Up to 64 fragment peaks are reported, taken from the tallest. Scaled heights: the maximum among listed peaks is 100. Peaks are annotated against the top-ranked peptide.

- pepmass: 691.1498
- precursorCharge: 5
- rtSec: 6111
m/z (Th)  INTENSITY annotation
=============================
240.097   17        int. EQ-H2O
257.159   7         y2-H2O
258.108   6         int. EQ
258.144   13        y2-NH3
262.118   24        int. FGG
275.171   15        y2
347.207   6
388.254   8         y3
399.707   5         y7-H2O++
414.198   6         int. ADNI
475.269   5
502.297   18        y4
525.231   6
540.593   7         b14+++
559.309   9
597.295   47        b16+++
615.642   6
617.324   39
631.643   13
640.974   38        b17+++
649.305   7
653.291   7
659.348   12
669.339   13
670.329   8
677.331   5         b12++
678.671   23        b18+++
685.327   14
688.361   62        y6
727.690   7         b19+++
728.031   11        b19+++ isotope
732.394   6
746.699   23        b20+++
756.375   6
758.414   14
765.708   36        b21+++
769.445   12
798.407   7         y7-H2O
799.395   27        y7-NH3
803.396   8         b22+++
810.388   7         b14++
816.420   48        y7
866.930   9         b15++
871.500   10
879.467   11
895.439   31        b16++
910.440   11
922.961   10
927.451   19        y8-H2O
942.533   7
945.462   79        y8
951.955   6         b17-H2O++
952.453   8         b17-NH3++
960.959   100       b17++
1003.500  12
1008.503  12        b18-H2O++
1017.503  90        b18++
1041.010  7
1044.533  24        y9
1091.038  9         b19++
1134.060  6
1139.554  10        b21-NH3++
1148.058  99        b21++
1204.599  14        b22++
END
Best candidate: VDKHHHEVATAQHELGMIFGGLVEQADNIQK 99%
Mods: none
Precursor mass error: +0.7 ppm
Taxon: Paracoccus denitrificans
Stretches of unproven order: V1-Q12, H13-E14, A26-D27, Q30-K31

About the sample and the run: The sample was sourced from Paracoccus denitrificans SD1. Recorded for this sample: material: cells. Protein digestion was performed with trypsin. Fragmentation was carried out by HCD, with Orbitrap Exploris 480 as the instrument.